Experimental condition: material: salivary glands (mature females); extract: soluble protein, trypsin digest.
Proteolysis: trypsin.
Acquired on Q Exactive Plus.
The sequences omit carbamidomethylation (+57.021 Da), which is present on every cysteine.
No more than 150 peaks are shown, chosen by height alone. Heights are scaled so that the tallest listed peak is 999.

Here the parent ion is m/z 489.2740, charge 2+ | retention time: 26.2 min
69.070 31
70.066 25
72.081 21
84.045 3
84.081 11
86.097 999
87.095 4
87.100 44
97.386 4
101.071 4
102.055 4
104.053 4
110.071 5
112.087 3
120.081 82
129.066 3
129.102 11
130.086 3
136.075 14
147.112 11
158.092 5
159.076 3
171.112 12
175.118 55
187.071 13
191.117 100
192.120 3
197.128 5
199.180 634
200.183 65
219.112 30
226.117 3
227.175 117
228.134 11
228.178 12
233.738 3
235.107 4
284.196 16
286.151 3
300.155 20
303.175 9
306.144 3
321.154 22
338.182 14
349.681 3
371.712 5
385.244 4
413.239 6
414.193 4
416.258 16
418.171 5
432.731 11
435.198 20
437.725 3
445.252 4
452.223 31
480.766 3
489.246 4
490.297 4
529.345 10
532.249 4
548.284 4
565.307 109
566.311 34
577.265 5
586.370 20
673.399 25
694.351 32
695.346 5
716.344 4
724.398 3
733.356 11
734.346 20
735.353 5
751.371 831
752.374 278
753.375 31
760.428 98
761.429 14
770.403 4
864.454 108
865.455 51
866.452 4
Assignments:
ion	m/z
y1 +R	175.118
y2 +Y	338.182
y3 +N	452.223
y4 +L	565.307
y5 +E	694.351
y6 +G	751.371
y7 +I	864.454
y7++	432.731
b2 +II	227.175
b3 +G	284.196
b4 +E	413.239
y1-NH3	158.092
y2-NH3	321.154
y3-NH3	435.198
y4-NH3	548.284
y6-H2O	733.356
y6-NH3	734.346
a2	199.180
a4	385.244
int(GE-CO)	159.076
int(IG)	171.112
int(GE)	187.071
int(LN)	228.134
int(IGE)	300.155
imm(E-H2O)	84.045
imm(L/I)	86.097
imm(E)	102.055
imm(R-NH3)	112.087
imm(Y)	136.075
imm(L/I) 13C	87.100
a2 13C	200.183
b2 13C	228.178
y4 13C	566.311
y6-NH3 13C	735.353
y6 13C	752.374
y6 13C2	753.375
y7 13C	865.455
y7 13C2	866.452
Best hit: IIGELNYR (prob. 50%); LLGEINYR (prob. 50%)
Mass alone cannot separate the I and L versions.
Observed mass: 976.533 Da